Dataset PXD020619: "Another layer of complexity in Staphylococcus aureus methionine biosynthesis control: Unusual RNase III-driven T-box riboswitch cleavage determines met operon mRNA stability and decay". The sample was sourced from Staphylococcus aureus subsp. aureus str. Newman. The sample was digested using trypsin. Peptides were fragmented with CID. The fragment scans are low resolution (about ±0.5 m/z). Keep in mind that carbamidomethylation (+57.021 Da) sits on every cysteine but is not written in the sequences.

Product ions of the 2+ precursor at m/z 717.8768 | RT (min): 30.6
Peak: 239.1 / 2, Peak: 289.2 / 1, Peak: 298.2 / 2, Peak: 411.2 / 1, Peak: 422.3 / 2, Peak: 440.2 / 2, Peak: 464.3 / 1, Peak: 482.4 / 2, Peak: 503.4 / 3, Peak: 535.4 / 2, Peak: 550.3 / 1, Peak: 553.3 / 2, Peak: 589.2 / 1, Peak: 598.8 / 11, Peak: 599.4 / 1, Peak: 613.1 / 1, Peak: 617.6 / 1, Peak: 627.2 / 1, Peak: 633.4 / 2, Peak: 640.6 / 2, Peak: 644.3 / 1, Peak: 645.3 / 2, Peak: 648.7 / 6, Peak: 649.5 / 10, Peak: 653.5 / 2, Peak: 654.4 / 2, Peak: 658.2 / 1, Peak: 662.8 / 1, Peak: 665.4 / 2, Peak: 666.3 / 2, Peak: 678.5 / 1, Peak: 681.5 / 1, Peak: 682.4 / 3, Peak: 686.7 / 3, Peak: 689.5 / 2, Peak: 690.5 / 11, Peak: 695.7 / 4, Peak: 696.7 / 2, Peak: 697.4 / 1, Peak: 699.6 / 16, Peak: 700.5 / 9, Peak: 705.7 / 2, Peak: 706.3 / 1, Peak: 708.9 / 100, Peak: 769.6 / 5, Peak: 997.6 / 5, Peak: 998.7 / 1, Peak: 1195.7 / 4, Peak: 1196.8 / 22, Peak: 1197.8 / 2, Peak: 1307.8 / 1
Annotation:
y6 769.6
y10 1196.8
y10++ 598.8
b2 239.1
y11++ or b6-NH3 649.5
p-H2O++ 708.9
y10 13C 1197.8
Peptide: HTPSQDK[+8.0142]FTISR[+10.0083] (0.50); or another sequence or form (0.50)
Neutral mass: 1433.739 Da